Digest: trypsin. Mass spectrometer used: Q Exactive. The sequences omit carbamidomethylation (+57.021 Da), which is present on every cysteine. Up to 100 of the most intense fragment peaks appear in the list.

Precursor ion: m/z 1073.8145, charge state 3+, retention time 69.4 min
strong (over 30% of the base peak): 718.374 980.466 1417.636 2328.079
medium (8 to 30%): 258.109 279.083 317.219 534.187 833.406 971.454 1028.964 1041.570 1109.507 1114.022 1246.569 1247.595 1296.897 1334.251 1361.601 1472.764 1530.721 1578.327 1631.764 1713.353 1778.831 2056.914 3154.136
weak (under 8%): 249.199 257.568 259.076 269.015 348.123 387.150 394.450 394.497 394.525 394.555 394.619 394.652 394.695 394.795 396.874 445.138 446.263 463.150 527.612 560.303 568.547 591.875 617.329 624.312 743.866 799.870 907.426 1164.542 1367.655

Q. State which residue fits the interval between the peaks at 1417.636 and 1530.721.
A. The difference is 113.085, which corresponds to leucine or isoleucine (L/I), residue mass 113.084.

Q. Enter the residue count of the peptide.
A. 29 residues.

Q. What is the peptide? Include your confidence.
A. ADAEM[Oxidation]MNITGIDYFTLGNHEFDTGNEGLK, probable, 95%

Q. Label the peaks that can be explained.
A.
317.22,y3
446.26,y4
560.30,y5
617.33,y6
718.37,y7
833.41,y8
980.47,y9
1109.51,y10
1246.57,y11
1417.64,y13
1530.72,y14
1631.76,y15
1778.83,y16
971.45,y17²⁺
2056.91,y18
1028.96,y18²⁺
1114.02,y20²⁺
2328.08,y21
1164.54,y21²⁺
258.11,b3
387.15,b4
534.19,b5
279.08,int. M[Oxidation]M
348.12,int. AEM[Oxidation]
463.15,int. DAEM[Oxidation]

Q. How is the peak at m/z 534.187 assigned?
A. m/z 534.187 is due to b5, that is, the first 5 residues (ADAEM), charge 1+.

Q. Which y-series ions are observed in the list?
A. y3, y4, y5, y6, y7, y8, y9, y10, y11, y13, y14, y15, y16, y17, y18, y20 and y21.

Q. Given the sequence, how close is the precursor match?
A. The theoretical m/z is 1073.8130, which gives an error of +1.4 ppm.

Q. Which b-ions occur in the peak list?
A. b3, b4 and b5.